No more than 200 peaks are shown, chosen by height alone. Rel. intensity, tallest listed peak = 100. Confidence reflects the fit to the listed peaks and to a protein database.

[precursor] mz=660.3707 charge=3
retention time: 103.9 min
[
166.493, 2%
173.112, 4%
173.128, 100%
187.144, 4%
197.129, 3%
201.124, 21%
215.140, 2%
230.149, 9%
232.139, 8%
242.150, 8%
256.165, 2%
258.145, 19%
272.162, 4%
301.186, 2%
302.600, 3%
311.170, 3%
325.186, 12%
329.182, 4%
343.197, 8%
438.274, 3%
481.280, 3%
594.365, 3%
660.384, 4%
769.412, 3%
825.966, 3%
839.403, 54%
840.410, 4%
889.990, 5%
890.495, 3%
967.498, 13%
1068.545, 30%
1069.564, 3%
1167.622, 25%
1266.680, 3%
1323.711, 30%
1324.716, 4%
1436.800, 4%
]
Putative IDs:
1. SIGALTIGVVTKPFSFEGR, probability 99%
Mods: none
Calculated mass: 1978.0888 Da
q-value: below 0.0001
Neutral mass: 1978.090 Da
Residues whose order the peaks leave open: S1-I2, P13-E17, G18-R19
Peak identities: 173.13 [a2], 187.14 [int LT-CO], 197.13 [int LT-H2O], 201.12 [b2], 215.14 [int LT], 230.15 [a3], 232.14 [y2], 242.15 [int IGA], 256.17 [int GVV], 258.15 [b3], 272.16 [int TIG], 301.19 [a4], 311.17 [b4-H2O], 329.18 [b4], 343.20 [int GALT], 769.41 [y14²⁺], 825.97 [y15²⁺], 839.40 [y7], 840.41 [y7 isotope], 889.99 [y17²⁺], 890.50 [y17²⁺ isotope], 967.50 [y8], 1068.55 [y9], 1167.62 [y10], 1266.68 [y11], 1323.71 [y12], 1324.72 [y12 isotope], 1436.80 [y13]

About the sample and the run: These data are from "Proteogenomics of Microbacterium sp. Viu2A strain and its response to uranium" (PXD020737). This one is from Microbacterium sp. Sample conditions: strain: Viu2A. The sample was digested using trypsin. The mass spectrometer was Q Exactive HF.